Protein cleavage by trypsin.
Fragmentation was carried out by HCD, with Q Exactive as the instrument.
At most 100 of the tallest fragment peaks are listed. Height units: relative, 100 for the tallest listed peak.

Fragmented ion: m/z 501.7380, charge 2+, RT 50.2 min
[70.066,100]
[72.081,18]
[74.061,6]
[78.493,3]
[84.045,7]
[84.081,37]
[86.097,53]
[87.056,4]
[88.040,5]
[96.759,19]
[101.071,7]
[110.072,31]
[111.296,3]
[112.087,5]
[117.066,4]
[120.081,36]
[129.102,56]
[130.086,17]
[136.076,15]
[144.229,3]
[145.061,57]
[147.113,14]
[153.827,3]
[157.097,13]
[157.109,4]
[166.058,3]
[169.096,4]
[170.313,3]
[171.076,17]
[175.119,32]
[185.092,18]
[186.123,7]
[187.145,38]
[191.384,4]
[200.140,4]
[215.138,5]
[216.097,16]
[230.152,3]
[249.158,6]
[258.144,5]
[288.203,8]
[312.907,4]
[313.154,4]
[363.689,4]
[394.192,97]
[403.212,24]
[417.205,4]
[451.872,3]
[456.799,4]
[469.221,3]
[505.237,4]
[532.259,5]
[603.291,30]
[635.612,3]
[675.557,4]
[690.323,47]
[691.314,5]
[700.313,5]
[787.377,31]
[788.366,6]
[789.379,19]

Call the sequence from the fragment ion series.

For precursor m/z 501.7380 and charge 2+: neutral mass 1001.461 Da.

The y series goes from the C-terminus, and its starting value is water plus a proton (19.018):
y1 175.119: +156.101 = R
y3 403.212: +228.093 = a gap that could be D + L/I, or E + V, or M + P, or N + N
y4 532.259: +129.047 = E
y5 603.291: +71.032 = A
y6 690.323: +87.032 = S
y7 787.377: +97.054 = P
From the end of the y ladder to the whole peptide (MH+): 215.09 = a gap that could be N + T, or Q + S

Stepping through the b ions from the N-terminus, beginning from a proton (1.007):
b2 145.061: +144.054 = a gap that could be G + S
b3 216.097: +71.036 = A
b4 313.154: +97.057 = P

Reading, N- to C-terminus: {144.054}APSAE{228.093}R (unresolved stretches are given as masses).

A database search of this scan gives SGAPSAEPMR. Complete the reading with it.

- SG: calculated 144.053, observed 144.054
- PM: calculated 228.093, observed 228.093
Whole peptide: calculated 1001.460 Da, measured 1001.461.

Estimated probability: 99%
Fragment matches: imm(P) = 70.066; y7^2+ = 394.192; b2 = 145.061; y6 = 690.323; y1 = 175.119; y7 = 787.377; y5 = 603.291; y3 = 403.212; internal-PS = 185.092; b3 = 216.097; internal-PS-CO = 157.097; imm(E-H2O) = 84.045; y4 = 532.259; imm(R-NH3) = 112.087; internal-AP = 169.096; a2 = 117.066; y1-H2O = 157.109; b4 = 313.154